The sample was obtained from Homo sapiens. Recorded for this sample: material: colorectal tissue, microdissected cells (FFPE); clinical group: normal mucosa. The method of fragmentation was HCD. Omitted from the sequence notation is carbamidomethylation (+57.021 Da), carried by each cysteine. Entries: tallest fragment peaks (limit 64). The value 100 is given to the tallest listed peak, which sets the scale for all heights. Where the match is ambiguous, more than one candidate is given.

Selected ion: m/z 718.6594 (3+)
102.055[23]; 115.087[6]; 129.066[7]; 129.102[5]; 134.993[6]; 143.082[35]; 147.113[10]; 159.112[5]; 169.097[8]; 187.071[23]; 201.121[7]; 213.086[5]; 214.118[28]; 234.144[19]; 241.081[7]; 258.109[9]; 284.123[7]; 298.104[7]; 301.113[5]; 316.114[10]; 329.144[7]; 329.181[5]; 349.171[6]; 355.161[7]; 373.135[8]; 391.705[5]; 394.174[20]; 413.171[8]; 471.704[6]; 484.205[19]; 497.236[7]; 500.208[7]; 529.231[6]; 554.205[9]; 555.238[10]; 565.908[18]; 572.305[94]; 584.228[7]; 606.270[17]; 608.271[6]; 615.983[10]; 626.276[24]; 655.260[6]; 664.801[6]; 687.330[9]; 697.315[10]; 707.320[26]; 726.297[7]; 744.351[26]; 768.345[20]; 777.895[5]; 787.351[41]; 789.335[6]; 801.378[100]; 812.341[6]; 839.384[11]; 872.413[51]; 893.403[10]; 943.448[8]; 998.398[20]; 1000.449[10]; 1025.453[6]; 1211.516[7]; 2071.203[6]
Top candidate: AAAPGEEAAAGEEGAAGGDPQEAK
Probability: 99%
Formula: C87H136N26O38
Calculated mass: 2152.9509 Da
Precursor mass error: +2.5 ppm
From protein: Myristoylated alanine-rich C-kinase substrate (MARCKS, P29966)
Location: 215-238
Organism: Homo sapiens
Measured neutral mass: 2152.956 Da
Residues the ladder does not order: P4-E6, G11-E12, E13-G14, P20-A23
Matched peaks: {"102.055": "immonium E", "115.087": "a2", "129.066": "internal AG", "129.102": "y1-H2O", "143.082": "b2", "147.113": "y1", "169.097": "internal AP", "187.071": "internal GE", "201.121": "y2-NH3", "213.086": "internal DP", "214.118": "b3", "258.109": "internal QE", "284.123": "internal PGE", "298.104": "internal GEE-H2O", "301.113": "internal AGGD", "316.114": "internal GEE", "329.144": "internal QEA", "329.181": "y3-H2O", "355.161": "internal PQE", "373.135": "internal GEEG", "484.205": "internal PGEEA", "497.236": "b6", "555.238": "internal PGEEAA", "572.305": "y5", "608.271": "b7-H2O", "626.276": "b7", "687.330": "y6", "697.315": "b8", "744.351": "y7", "768.345": "b9", "801.378": "y8", "839.384": "b10", "872.413": "y9", "943.448": "y10", "1025.453": "b12", "1211.516": "b14"}